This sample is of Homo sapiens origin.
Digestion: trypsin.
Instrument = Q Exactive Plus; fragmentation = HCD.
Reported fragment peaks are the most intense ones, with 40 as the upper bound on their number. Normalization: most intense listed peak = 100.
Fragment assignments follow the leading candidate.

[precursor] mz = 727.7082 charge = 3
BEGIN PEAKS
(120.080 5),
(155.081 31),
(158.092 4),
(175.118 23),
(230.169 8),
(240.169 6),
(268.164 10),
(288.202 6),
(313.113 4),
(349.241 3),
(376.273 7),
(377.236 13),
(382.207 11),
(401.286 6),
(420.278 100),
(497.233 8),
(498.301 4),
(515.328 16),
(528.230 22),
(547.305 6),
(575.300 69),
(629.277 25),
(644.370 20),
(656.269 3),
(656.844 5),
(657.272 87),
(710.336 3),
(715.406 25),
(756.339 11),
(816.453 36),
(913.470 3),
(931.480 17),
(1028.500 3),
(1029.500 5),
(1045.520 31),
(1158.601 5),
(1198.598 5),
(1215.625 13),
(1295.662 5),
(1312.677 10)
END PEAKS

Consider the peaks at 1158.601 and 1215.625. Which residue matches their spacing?
The spacing comes out at 57.024. That corresponds to glycine (G), residue mass 57.021.

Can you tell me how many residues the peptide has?
Its length is 17 residues.

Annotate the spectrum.
- 175.12: y1
- 288.20: y2
- 401.29: y3
- 515.33: y4
- 644.37: y5
- 715.41: y6
- 816.45: y7
- 931.48: y8
- 1045.52: y9
- 1158.60: y10
- 1215.63: y11
- 1312.68: y12
- 656.84: y12(2+)
- 377.24: b1
- 528.23: b2
- 657.27: b3
- 756.34: b4
- 158.09: y1-17
- 498.30: y4-17
- 913.47: y8-18
- 1028.50: y9-17
- 1198.60: y11-17
- 1295.66: y12-17
- 349.24: a1
- 629.28: a3
- 155.08: int(PG)
- 268.16: int(IPG)
- 382.21: int(PGLN)
- 497.23: int(PGLND)
- 120.08: F immonium
- 230.17: intact tag

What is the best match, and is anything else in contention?
(+229.16)-FC(+47.98)EVIPGLNDTAENLLR
Estimated confidence: 90%

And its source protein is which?
Inositol-3-phosphate synthase 1 (ISYNA1, Q9NPH2), residues 234 to 250.

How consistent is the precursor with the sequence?
By calculation the m/z is 727.7068, which means an error of +1.9 ppm.

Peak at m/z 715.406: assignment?
m/z 715.406 is y6: the last 6 residues (AENLLR), charge 1+.

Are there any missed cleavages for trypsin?
None were missed.